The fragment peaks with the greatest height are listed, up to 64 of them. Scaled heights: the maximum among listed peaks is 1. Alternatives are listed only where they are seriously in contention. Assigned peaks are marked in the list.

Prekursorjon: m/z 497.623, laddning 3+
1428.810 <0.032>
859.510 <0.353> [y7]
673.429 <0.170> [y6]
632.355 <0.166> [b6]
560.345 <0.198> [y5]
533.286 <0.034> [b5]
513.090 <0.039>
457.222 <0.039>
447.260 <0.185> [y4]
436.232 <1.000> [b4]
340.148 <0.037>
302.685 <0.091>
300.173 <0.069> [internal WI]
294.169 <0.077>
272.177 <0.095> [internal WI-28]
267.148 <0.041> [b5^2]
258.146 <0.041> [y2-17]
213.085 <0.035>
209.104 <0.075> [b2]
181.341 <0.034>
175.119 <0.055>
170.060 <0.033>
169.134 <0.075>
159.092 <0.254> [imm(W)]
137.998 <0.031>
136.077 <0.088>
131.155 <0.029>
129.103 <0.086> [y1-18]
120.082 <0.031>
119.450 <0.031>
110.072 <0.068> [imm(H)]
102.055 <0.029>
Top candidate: HALNPVWIITAQK, high
PTMs: none; Molecular formula: C70H111N19O17; Monoisotopic mass: 1489.8405 Da; Share of listed intensity explained: 78%; Bond coverage: 7 of 12; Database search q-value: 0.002; Peptide ends: one end was not made by the enzyme; Order not fixed by the main ion series: H1-A2, L3-N4, T10-K13

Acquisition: Biological source: Desulfofundulus sp. TPOSR. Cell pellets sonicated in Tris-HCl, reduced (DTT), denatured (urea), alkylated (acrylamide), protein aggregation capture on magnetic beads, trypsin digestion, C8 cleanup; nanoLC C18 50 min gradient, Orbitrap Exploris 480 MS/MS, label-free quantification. Digestion was done with trypsin. These are HCD spectra acquired on Orbitrap Exploris 480.